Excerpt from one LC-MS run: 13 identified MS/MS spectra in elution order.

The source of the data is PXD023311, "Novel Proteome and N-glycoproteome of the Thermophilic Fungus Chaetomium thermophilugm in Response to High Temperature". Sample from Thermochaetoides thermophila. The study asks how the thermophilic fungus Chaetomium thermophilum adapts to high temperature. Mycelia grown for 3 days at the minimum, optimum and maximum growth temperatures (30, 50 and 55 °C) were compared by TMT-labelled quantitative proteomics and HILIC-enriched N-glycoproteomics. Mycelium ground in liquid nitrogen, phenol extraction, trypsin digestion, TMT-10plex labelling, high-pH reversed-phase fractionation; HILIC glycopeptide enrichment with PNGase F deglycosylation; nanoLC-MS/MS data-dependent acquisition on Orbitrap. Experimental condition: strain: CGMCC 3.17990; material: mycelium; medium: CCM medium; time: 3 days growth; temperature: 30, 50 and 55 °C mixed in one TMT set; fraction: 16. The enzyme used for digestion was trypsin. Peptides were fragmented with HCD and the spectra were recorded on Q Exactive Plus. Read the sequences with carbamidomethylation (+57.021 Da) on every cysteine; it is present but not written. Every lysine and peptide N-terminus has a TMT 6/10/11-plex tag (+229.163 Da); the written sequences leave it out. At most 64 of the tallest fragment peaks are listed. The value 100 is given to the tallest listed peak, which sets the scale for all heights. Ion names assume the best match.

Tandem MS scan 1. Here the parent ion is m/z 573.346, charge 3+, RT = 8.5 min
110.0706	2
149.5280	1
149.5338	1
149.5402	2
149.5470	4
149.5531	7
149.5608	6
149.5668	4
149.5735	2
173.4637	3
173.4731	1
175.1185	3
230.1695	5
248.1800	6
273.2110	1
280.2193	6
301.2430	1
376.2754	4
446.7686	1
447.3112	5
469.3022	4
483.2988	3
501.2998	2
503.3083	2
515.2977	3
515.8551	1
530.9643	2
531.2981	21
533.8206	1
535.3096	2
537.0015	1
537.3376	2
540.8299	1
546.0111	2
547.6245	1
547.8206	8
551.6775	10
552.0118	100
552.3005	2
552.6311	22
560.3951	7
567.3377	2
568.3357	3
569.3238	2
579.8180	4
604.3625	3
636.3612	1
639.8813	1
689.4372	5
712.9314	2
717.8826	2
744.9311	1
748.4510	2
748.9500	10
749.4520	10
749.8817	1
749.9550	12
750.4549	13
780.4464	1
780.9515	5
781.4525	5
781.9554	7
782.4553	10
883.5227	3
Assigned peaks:
- 110.0706: immonium H
- 230.1695: intact tag
- 376.2754: y1
- 446.7686: b4^2+
- 447.3112: y2
- 515.2977: b5^2+
- 552.0118: precursor-CH4SO^3+
- 560.3951: y3
- 567.3377: precursor-H2O^3+
- 579.8180: b6^2+
- 636.3612: b7^2+
- 689.4372: y4
- 883.5227: y6
Best match: KM(+15.99)TGHELAK
Estimated probability: 0.90

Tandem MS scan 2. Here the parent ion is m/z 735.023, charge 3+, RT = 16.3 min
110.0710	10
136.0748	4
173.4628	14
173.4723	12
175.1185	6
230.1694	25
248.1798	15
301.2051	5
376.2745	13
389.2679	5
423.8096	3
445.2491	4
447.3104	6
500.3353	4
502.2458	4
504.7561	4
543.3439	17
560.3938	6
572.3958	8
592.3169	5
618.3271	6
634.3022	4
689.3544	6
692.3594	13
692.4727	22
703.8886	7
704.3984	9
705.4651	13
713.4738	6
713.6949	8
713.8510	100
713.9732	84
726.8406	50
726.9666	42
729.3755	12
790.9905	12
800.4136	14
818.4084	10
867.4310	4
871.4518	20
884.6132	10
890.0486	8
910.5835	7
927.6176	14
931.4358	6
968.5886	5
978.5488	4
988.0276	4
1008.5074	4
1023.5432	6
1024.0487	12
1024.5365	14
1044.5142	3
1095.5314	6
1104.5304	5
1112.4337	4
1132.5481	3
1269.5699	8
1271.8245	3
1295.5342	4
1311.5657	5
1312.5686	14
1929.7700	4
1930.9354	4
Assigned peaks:
- 110.0710: immonium H
- 175.1185: y1
- 230.1694: intact tag
- 301.2051: b1
- 445.2491: y4
- 504.7561: y9^2+
- 592.3169: y5
- 634.3022: b4
- 726.8406: y13-H2O^2+
- 729.3755: y6
- 800.4136: y7
- 871.4518: y8
- 931.4358: b7-CH4SO
- 1008.5074: y9
- 1044.5142: b8-CH4SO
- 1095.5314: y10
Best match: AM(+15.99)GEVM(+15.99)DLSHAAHFAQAR
Estimated probability: 0.99

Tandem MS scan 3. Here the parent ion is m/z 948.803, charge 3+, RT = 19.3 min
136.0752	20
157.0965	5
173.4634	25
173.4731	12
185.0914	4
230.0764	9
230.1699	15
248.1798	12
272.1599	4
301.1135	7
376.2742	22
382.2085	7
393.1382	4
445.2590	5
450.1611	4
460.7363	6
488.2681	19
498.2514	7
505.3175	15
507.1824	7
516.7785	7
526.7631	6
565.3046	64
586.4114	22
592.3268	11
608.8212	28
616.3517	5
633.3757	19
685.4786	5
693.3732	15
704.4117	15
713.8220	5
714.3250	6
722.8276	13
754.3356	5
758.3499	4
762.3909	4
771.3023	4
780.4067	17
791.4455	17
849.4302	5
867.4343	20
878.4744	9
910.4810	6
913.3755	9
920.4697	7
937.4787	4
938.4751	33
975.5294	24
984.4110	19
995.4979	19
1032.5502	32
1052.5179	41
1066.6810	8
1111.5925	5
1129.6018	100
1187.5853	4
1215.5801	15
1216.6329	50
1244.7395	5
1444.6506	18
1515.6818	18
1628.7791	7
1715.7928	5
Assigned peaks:
- 136.0752: immonium Y
- 157.0965: int. SP-CO
- 185.0914: int. SP
- 230.0764: int. ND
- 230.1699: intact tag
- 272.1599: int. AIS
- 301.1135: int. NDA
- 376.2742: y1
- 393.1382: int. YND
- 445.2590: b3
- 450.1611: int. GYND
- 488.2681: y7^2+
- 505.3175: y2
- 516.7785: y8^2+
- 565.3046: y9^2+
- 592.3268: b4
- 608.8212: y10^2+
- 616.3517: y3-NH3
- 633.3757: y3
- 693.3732: b5
- 704.4117: y4
- 762.3909: b6-H2O
- 780.4067: b6
- 791.4455: y5
- 849.4302: b7-H2O
- 867.4343: b7
- 878.4744: y6
- 910.4810: a8
- 920.4697: b8-H2O
- 938.4751: b8
- 975.5294: y7
- 995.4979: b9
- 1032.5502: y8
- 1052.5179: b10
- 1111.5925: y9-H2O
- 1129.6018: y9
- 1187.5853: a11
- 1215.5801: b11
- 1216.6329: y10
- 1444.6506: b13
- 1515.6818: b14
- 1628.7791: b15
- 1715.7928: b16
Best match: AGSFTSSAGGYNDAISPGPSSAQEK
Estimated probability: 0.99

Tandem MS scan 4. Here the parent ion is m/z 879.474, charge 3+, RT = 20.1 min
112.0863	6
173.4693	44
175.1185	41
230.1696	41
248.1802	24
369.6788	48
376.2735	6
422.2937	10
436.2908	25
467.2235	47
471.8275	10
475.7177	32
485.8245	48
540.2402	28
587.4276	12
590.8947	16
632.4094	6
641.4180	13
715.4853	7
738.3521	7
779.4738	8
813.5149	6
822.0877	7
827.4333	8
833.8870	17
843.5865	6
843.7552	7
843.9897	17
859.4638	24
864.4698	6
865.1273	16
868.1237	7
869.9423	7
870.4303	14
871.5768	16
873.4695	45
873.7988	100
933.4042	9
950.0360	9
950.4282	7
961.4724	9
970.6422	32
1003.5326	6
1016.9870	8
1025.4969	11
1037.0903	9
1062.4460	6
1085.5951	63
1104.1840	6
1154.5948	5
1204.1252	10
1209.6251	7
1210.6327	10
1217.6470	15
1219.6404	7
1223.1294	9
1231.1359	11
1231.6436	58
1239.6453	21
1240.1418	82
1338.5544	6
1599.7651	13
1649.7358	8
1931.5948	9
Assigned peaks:
- 112.0863: immonium R-NH3
- 175.1185: y1
- 230.1696: intact tag
- 369.6788: y5^2+
- 436.2908: b4^2+
- 467.2235: y3
- 475.7177: y7^2+
- 485.8245: b5^2+
- 540.2402: y8^2+
- 587.4276: b1
- 590.8947: b7^2+
- 632.4094: b8-H2O^2+
- 641.4180: b8^2+
- 715.4853: b2
- 738.3521: y5
- 779.4738: b10^2+
- 833.8870: y13^2+
- 843.9897: b11^2+
- 871.5768: b4
- 873.4695: precursor-H2O^3+
- 873.7988: precursor-NH3^3+
- 933.4042: y7-NH3
- 950.0360: b13^2+
- 950.4282: y7
- 961.4724: y16^2+
- 970.6422: b5
- 1016.9870: y17-NH3^2+
- 1025.4969: y17^2+
- 1062.4460: y8-NH3
- 1085.5951: b15^2+
- 1223.1294: b17-NH3^2+
- 1231.6436: b17^2+
- 1338.5544: y10-NH3
- 1649.7358: y13-NH3
Best match: KQGVVPLTFEEPDRDYER
Estimated probability: 0.99

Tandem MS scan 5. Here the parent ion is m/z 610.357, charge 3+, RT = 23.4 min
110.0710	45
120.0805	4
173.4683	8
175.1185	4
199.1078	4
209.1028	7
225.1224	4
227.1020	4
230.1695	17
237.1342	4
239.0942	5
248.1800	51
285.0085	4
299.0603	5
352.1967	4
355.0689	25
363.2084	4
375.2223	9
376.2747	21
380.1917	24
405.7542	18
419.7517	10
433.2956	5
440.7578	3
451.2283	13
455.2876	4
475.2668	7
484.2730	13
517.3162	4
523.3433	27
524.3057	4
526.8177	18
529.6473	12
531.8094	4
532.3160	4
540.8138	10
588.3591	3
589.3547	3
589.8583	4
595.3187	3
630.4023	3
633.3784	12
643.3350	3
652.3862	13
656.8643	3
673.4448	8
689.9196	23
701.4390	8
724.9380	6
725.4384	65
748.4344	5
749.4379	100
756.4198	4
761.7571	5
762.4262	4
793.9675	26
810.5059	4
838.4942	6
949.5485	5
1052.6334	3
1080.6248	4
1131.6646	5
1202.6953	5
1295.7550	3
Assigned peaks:
- 110.0710: immonium H
- 230.1695: intact tag
- 375.2223: y4^2+
- 376.2747: y1
- 380.1917: int. LHE
- 419.7517: b5^2+
- 475.2668: b6-H2O^2+
- 484.2730: b6^2+
- 531.8094: b7-H2O^2+
- 532.3160: b7-H2O^2+ iso1
- 540.8138: b7^2+
- 588.3591: b3
- 673.4448: a4
- 701.4390: b4
- 749.4379: y4
- 756.4198: y10-NH3^2+
- 838.4942: b5
- 1052.6334: a7
- 1080.6248: b7
Best match: ARMLHELLMEK
Estimated probability: 0.90

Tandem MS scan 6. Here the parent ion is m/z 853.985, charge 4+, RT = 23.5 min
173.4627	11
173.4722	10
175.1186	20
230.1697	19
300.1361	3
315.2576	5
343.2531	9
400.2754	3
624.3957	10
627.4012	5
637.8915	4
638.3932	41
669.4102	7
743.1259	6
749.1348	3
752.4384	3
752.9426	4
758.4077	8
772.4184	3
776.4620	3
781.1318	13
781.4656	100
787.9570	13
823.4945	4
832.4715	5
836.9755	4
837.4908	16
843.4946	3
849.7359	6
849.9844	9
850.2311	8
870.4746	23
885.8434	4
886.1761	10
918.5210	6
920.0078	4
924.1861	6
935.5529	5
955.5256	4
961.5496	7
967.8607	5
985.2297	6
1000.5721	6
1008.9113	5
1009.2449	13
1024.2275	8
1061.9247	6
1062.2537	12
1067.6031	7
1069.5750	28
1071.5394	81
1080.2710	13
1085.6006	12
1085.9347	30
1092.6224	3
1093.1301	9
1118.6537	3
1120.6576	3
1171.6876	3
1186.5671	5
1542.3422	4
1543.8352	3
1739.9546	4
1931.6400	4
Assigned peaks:
- 175.1186: y1
- 230.1697: intact tag
- 300.1361: int. PMA
- 315.2576: a1
- 343.2531: b1
- 400.2754: b2
- 627.4012: b4
- 638.3932: b7^2+
- 669.4102: int. PVKD
- 743.1259: b14^3+
- 752.4384: b9^2+
- 752.9426: b9^2+ iso1
- 758.4077: y8
- 772.4184: y13^2+
- 781.4656: b15^3+
- 787.9570: b10^2+
- 832.4715: y20^3+
- 837.4908: b11^2+
- 849.7359: precursor-NH3^4+
- 849.9844: precursor-NH3^4+ iso1
- 850.2311: precursor-NH3^4+ iso2
- 870.4746: y15^2+
- 885.8434: b18^3+
- 886.1761: b18^3+ iso1
- 918.5210: b6
- 920.0078: y16^2+
- 935.5529: b13^2+
- 955.5256: y17^2+
- 961.5496: b21^3+
- 985.2297: b22^3+
- 1008.9113: b23^3+
- 1009.2449: b23^3+ iso1
- 1024.2275: y25^3+
- 1069.5750: y19^2+
- 1071.5394: y11
- 1080.2710: b25^3+
- 1171.6876: b15^2+
- 1186.5671: y12
- 1543.8352: y13
- 1739.9546: y15
Best match: IGINYQKPMAVPVKDPSEGGLAAVDR
Estimated probability: 0.99

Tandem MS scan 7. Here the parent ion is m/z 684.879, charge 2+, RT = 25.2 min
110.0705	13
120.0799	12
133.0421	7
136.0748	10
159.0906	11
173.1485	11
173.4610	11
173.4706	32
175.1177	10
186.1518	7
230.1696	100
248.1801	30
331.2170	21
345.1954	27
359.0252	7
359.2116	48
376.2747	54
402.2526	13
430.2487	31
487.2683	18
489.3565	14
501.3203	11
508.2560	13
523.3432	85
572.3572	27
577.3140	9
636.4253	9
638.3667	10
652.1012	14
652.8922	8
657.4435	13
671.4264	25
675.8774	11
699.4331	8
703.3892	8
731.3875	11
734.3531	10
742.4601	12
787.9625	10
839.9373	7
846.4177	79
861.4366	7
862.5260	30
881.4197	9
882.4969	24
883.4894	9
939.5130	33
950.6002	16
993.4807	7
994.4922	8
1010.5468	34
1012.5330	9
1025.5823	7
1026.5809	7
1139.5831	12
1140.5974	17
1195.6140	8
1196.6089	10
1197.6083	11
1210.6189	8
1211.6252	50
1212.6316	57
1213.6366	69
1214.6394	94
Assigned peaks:
- 120.0799: immonium F
- 230.1696: intact tag
- 331.2170: a1
- 359.2116: b1
- 376.2747: y1
- 402.2526: a2
- 430.2487: b2
- 487.2683: b3
- 523.3432: y2
- 638.3667: y3
- 675.8774: precursor-H2O^2+
- 731.3875: b5
- 846.4177: b6
- 882.4969: y5
- 939.5130: y6
- 993.4807: b7
- 994.4922: b7 iso1
- 1010.5468: y7
Best match: EAGPFDFK
Estimated probability: 0.99

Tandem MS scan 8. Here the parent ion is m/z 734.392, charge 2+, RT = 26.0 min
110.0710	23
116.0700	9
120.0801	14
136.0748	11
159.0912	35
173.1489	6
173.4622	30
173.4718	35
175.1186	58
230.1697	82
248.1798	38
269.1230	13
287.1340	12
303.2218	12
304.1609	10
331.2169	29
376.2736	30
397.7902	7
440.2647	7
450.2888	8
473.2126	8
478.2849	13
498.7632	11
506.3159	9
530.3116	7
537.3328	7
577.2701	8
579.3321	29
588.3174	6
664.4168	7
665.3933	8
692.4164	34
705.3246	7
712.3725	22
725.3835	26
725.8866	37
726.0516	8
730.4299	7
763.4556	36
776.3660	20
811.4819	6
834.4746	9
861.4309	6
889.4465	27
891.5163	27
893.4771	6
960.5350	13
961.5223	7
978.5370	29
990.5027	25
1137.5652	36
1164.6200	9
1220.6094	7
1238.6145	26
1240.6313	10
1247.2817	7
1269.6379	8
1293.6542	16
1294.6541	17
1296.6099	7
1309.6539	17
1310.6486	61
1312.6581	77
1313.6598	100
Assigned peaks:
- 120.0801: immonium F
- 159.0912: immonium W
- 175.1186: y1
- 230.1697: intact tag
- 287.1340: y2-NH3
- 303.2218: a1
- 304.1609: y2
- 331.2169: b1
- 450.2888: a2
- 473.2126: y3-NH3
- 478.2849: b2
- 577.2701: y4
- 579.3321: b3
- 664.4168: a4
- 692.4164: b4
- 705.3246: y5
- 725.3835: precursor-H2O^2+
- 725.8866: precursor-H2O^2+ iso1
- 763.4556: b5
- 776.3660: y6
- 889.4465: y7
- 891.5163: b6
- 960.5350: b7-H2O
- 961.5223: b7-NH3
- 978.5370: b7
- 990.5027: y8
- 1137.5652: y9
- 1164.6200: b8
- 1293.6542: b9
- 1294.6541: b9 iso1
Best match: TFTLAQSWER
Estimated probability: 0.99

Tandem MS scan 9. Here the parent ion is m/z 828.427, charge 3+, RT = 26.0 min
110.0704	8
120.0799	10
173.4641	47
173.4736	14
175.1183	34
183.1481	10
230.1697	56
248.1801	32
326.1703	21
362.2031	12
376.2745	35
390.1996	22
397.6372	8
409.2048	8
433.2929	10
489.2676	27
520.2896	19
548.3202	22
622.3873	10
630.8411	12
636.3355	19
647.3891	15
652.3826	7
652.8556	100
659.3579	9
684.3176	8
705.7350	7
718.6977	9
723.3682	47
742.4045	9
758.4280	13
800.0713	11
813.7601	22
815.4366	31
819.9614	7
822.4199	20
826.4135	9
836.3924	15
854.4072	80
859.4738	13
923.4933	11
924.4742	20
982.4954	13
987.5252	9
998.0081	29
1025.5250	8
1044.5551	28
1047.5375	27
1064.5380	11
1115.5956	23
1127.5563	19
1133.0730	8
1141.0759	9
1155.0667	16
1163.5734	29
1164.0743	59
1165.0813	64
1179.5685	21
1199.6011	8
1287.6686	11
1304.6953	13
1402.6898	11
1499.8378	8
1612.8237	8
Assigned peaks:
- 120.0799: immonium F
- 175.1183: y1
- 230.1697: intact tag
- 326.1703: int. PID
- 362.2031: a1
- 390.1996: b1
- 489.2676: b2
- 520.2896: y4
- 636.3355: b3
- 652.8556: y12^2+
- 659.3579: y5-NH3
- 723.3682: b4
- 758.4280: y6-NH3
- 815.4366: y15^2+
- 822.4199: precursor-H2O^3+
- 826.4135: a5
- 836.3924: b5-H2O
- 854.4072: b5
- 859.4738: y7-NH3
- 924.4742: y17^2+
- 982.4954: b16^2+
- 987.5252: y8-NH3
- 998.0081: y18^2+
- 1044.5551: y9-NH3
- 1047.5375: y19^2+
- 1064.5380: b7
- 1115.5956: y10-NH3
- 1179.5685: b8
- 1287.6686: y12-NH3
- 1304.6953: y12
Best match: CVFSMPIDTAAGQTVRPTFR
Estimated probability: 0.90

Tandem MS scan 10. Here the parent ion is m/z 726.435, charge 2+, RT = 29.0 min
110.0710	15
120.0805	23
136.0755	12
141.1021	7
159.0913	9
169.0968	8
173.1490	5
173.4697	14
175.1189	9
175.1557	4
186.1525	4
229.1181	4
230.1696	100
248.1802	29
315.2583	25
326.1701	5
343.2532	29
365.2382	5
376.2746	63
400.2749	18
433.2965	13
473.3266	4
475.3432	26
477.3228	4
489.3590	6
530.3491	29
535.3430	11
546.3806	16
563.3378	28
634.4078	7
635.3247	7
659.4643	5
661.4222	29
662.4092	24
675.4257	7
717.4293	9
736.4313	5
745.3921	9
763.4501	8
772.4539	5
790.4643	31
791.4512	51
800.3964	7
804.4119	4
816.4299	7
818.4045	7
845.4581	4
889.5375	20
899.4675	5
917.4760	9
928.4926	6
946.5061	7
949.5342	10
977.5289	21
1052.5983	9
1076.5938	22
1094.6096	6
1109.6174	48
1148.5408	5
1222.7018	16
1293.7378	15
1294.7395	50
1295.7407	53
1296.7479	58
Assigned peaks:
- 136.0755: immonium Y
- 159.0913: immonium W
- 229.1181: int. VE
- 230.1696: intact tag
- 315.2583: a1
- 343.2532: b1
- 376.2746: y1
- 400.2749: b2
- 475.3432: y2
- 535.3430: a3
- 563.3378: b3
- 634.4078: a4
- 661.4222: y3
- 662.4092: b4
- 717.4293: precursor-H2O^2+
- 763.4501: a5
- 772.4539: y4-H2O
- 790.4643: y4
- 791.4512: b5
- 889.5375: y5
- 949.5342: a6
- 977.5289: b6
- 1052.5983: y6
- 1076.5938: b7
- 1109.6174: y7
Best match: IGYVEWVK
Estimated probability: 0.99

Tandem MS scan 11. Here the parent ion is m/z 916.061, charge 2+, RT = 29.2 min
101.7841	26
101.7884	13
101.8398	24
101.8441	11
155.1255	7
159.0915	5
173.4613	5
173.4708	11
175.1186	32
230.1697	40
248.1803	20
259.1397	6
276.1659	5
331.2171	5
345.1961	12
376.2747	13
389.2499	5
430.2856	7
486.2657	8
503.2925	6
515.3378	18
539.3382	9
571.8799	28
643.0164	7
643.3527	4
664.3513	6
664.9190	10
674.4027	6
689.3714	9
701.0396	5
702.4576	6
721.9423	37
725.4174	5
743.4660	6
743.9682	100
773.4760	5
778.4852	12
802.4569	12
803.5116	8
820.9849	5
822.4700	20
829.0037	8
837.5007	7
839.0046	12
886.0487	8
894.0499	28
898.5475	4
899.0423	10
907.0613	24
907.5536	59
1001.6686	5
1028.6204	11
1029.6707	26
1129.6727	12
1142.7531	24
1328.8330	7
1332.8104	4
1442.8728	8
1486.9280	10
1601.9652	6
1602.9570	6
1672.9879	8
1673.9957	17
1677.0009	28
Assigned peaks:
- 159.0915: immonium W
- 175.1186: y1
- 230.1697: intact tag
- 259.1397: y2-NH3
- 276.1659: y2
- 345.1961: b1
- 389.2499: y3
- 486.2657: y4-NH3
- 503.2925: y4
- 515.3378: b5^2+
- 571.8799: b6^2+
- 664.9190: b7^2+
- 689.3714: y5
- 702.4576: b2
- 721.9423: b8^2+
- 743.9682: y10^2+
- 778.4852: b9^2+
- 802.4569: y6
- 829.0037: b10^2+
- 907.0613: precursor-H2O^2+
- 907.5536: precursor-NH3^2+
- 1001.6686: a5
- 1028.6204: y8
- 1029.6707: b5
- 1129.6727: y9
- 1142.7531: b6
- 1328.8330: b7
- 1442.8728: b8
- 1486.9280: y10
Best match: DKTLIIWNLTR
Estimated probability: 0.99

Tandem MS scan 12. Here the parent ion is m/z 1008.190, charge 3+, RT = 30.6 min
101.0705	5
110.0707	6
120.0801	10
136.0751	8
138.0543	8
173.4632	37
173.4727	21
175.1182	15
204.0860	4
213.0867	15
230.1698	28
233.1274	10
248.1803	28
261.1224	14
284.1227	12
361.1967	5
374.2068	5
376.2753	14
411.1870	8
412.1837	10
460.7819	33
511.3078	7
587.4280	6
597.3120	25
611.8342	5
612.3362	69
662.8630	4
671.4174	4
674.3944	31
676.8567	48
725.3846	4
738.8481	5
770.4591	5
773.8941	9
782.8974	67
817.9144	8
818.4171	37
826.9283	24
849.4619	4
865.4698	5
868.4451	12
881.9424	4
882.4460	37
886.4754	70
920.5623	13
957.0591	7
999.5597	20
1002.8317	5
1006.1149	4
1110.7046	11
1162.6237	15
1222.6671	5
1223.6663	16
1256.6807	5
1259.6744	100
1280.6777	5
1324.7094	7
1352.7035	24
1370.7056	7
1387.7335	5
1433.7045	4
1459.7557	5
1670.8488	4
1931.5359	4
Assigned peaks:
- 101.0705: immonium Q
- 120.0801: immonium F
- 136.0751: immonium Y
- 175.1182: y1
- 213.0867: int. PD
- 230.1698: intact tag
- 233.1274: int. PY-CO
- 261.1224: int. PY
- 284.1227: int. PDA
- 361.1967: y2
- 374.2068: int. PYL
- 412.1837: int. PDAQ
- 460.7819: b4^2+
- 511.3078: b5^2+
- 587.4280: b1
- 612.3362: b7^2+
- 674.3944: y5
- 676.8567: b8^2+
- 725.3846: b9^2+
- 773.8941: b10-H2O^2+
- 782.8974: b10^2+
- 818.4171: b11^2+
- 826.9283: y14-H2O^2+
- 882.4460: b12^2+
- 886.4754: y7
- 920.5623: b4
- 999.5597: y8
- 1162.6237: y9
- 1223.6663: b7
- 1259.6744: y10
- 1324.7094: a8
- 1352.7035: b8
- 1370.7056: y11-NH3
- 1387.7335: y11
- 1670.8488: y14
Best match: KAFDTSDEPDAQPYLPDSILWR
Estimated probability: 0.99

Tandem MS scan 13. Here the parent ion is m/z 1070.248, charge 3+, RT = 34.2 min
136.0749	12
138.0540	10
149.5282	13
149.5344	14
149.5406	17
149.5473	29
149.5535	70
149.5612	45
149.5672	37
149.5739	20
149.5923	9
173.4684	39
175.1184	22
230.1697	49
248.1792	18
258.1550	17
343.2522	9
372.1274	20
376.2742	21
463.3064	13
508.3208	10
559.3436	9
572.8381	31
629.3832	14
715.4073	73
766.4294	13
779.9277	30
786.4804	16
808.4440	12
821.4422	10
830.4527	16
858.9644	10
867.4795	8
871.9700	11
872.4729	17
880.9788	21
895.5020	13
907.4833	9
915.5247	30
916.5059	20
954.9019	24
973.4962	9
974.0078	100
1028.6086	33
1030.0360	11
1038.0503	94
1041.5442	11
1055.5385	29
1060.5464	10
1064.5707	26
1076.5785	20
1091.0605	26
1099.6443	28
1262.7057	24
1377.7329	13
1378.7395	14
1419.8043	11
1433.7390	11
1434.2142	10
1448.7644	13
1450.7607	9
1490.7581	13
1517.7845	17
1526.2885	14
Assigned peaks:
- 136.0749: immonium Y
- 175.1184: y1
- 230.1697: intact tag
- 343.2522: b1
- 508.3208: b4^2+
- 572.8381: b5^2+
- 629.3832: b6^2+
- 715.4073: b8^2+
- 779.9277: b9^2+
- 786.4804: y7
- 821.4422: b10-H2O^2+
- 830.4527: b10^2+
- 871.9700: b11-H2O^2+
- 872.4729: b11-H2O^2+ iso1
- 880.9788: b11^2+
- 907.4833: b12-H2O^2+
- 915.5247: y8
- 974.0078: b13^2+
- 1028.6086: y9
- 1055.5385: b14^2+
- 1064.5707: precursor-NH3^3+
- 1091.0605: b15^2+
- 1099.6443: y10
- 1262.7057: y11
- 1377.7329: y12
- 1378.7395: y12 iso1
- 1433.7390: y23^2+
- 1448.7644: y13
Best match: LWKEEIGDETTADYAIENSLLALR
Estimated probability: 0.90